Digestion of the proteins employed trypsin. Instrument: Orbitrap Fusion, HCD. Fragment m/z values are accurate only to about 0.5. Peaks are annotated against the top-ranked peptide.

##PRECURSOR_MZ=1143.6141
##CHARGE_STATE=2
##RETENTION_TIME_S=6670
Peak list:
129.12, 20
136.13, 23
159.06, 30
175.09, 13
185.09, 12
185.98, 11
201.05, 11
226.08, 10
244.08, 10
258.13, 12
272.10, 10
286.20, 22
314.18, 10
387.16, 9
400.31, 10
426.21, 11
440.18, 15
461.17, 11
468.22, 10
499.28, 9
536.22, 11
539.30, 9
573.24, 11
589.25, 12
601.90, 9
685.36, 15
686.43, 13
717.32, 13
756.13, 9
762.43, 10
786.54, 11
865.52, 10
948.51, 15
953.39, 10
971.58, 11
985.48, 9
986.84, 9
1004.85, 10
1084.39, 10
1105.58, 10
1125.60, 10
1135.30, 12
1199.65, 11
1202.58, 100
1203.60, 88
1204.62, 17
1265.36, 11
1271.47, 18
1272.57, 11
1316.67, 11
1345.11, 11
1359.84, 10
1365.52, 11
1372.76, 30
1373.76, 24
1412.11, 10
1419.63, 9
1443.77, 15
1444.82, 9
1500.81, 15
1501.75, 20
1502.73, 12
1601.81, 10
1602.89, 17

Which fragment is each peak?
{"W immonium": 159.06, "y1": 175.09, "a2": 258.13, "b2": 286.20, "y3-H2O": 387.16, "b4-H2O": 468.22, "b5-H2O": 539.30, "y5": 589.25, "y10 2+": 601.90, "b6": 685.36, "y6": 717.32, "b7": 786.54, "y16 2+": 865.52, "b10-H2O": 953.39, "b10": 971.58, "y9": 1105.58, "y10": 1202.58, "y10 iso1": 1203.60, "y12": 1372.76, "y12 iso1": 1373.76, "y13": 1443.77, "y13 iso1": 1444.82, "y14": 1500.81, "y15": 1601.81}

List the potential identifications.
1) VWLSAQTGAGIPQLFQALTER [0.99]